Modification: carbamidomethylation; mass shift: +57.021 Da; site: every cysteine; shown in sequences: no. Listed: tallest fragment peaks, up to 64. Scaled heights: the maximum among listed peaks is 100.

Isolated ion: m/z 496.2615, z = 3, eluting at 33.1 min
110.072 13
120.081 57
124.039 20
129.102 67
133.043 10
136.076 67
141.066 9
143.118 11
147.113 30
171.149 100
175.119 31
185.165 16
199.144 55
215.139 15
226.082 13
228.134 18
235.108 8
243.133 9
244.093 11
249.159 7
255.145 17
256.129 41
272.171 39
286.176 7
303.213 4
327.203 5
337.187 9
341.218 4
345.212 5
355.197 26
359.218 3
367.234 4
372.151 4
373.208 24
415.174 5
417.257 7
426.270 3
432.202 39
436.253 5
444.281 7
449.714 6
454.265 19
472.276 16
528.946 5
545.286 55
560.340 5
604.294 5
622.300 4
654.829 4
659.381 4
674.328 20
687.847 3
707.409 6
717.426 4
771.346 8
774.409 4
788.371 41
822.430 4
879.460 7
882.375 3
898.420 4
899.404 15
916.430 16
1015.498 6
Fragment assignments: imm. C(cam) at 133.043; a2 at 171.149; y1 at 175.119; b2 at 199.144; internal-EL-CO at 215.139; internal-NE-H2O at 226.082; internal-VQ at 228.134; internal-EL at 243.133; internal-NE at 244.093; y2-NH3 at 255.145; y2 at 272.171; b3 at 286.176; internal-VVQ at 327.203; a4 at 345.212; b4-H2O at 355.197; internal-QNE at 372.151; b4 at 373.208; y3-NH3 at 415.174; y3 at 432.202; a5 at 444.281; y7-H2O^2+ at 449.714; b5-H2O at 454.265; b5 at 472.276; y4 at 545.286; y5 at 674.328; y6-NH3 at 771.346; y6 at 788.371; y7-H2O at 898.420; y7-NH3 at 899.404; y7 at 916.430; y8 at 1015.498
ID: VVSSVVQNELCPR
How sure: 99%
Precursor mass error: +1.1 ppm
Share of listed intensity explained: 59%
Backbone bonds with an ion: 11 of 12
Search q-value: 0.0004
Neutral mass: 1485.763 Da

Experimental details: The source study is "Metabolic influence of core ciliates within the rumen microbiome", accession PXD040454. Sample: Capra hircus. Sample conditions: material: rumen fluid. The proteins were cleaved with trypsin. The peptides were measured on Q Exactive HF.